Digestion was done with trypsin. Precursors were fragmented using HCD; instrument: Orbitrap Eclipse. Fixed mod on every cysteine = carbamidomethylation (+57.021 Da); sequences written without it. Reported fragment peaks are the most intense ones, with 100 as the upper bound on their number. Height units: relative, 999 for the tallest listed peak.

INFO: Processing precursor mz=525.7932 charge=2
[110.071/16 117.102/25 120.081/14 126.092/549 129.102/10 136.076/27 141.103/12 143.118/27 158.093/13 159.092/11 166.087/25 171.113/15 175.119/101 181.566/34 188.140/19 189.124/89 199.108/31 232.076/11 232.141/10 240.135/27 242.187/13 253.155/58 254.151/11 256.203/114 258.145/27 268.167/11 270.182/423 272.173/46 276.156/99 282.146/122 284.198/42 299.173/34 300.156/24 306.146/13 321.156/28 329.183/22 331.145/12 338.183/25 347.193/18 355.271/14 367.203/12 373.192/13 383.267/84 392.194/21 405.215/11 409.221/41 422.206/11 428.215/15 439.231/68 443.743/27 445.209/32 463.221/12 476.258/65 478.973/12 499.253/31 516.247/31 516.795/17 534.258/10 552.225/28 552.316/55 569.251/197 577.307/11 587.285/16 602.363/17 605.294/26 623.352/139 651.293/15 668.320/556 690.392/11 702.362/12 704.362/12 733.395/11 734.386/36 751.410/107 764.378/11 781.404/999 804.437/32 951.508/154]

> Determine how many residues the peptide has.
8 amino acid residues.

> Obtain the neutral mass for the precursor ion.
Result 1049.572 Da; calc: (m/z − 1.00728) × 2.

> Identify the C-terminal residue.
Arginine [R].

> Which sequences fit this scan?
{"VK[+42.0106]IVCAYR": "99%"}

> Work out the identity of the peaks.
immonium K(ac)-NH3 at 126.09; immonium Y at 136.08; immonium K(ac) at 143.12; y1-NH3 at 158.09; y1 at 175.12; internal-CA at 232.08; a2 at 242.19; b2-NH3 at 253.16; internal-K[+42.0106]I-CO at 256.20; b2 at 270.18; internal-K[+42.0106]I at 284.20; y2-NH3 at 321.16; internal-VCA at 331.15; y2 at 338.18; a3 at 355.27; internal-IVC at 373.19; b3 at 383.27; y3-NH3 at 392.19; y3 at 409.22; y7++ at 476.26; y4-NH3 at 552.23; y4 at 569.25; y5-NH3 at 651.29; y5 at 668.32; y6-NH3 at 764.38; y6 at 781.40; y7 at 951.51

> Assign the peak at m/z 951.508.
That peak, m/z 951.508, is y7: the last 7 residues (KIVCAYR), charge 1+.

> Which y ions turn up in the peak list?
y1, y2, y3, y4, y5, y6 and y7.